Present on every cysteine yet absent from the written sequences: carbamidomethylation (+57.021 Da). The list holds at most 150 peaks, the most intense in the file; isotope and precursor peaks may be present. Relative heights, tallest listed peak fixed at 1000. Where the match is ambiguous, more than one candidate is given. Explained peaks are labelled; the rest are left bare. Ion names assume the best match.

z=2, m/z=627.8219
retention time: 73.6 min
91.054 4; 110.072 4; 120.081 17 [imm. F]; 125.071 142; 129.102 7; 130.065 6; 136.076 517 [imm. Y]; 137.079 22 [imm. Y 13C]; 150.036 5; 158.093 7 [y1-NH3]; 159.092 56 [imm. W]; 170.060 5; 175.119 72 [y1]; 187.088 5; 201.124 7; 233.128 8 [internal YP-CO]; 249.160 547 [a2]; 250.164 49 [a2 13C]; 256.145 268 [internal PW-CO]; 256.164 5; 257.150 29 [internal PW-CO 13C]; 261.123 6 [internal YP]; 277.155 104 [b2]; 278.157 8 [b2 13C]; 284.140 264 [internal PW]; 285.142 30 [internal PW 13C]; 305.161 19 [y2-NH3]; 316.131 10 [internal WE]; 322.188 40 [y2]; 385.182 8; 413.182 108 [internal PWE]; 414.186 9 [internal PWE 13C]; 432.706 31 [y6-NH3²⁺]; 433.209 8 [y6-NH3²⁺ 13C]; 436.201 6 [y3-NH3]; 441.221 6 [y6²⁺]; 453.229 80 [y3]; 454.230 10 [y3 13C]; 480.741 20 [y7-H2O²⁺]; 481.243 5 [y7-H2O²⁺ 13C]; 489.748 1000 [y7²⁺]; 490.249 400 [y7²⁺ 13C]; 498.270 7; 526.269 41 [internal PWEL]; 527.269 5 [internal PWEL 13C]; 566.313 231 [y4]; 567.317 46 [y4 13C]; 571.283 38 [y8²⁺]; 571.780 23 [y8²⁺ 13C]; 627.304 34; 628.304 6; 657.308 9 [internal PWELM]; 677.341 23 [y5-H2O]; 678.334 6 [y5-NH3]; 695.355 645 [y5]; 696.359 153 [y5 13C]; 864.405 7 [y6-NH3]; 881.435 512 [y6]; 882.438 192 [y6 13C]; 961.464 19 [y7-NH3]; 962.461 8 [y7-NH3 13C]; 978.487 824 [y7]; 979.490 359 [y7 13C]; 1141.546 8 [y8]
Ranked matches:
#1 LYPWELMFR [99%]
Mods: none; Calculated monoisotopic mass: 1253.6267 Da; Precursor error: +2.0 ppm; Intensity explained: 97%; Cleavages seen: 8 of 8; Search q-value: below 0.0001; Protein match: Glutathionylspermidine synthase pre-ATP-grasp-like domain-containing protein (GPY51_09720, A0A6L9JIZ0); Neutral mass: 1253.629 Da; Order not shown by the fragments: none

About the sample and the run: The sample was sourced from Photorhabdus laumondii. The study examines how the Hfq-dependent small RNA ArcZ controls specialized metabolite production in entomopathogenic bacteria by base-pairing with the mRNA of the repressor HexA. Label-free proteomics of bacterial cell pellets was used alongside transcriptomics to describe the regulon. The proteins had been digested by trypsin. Acquired on Q Exactive.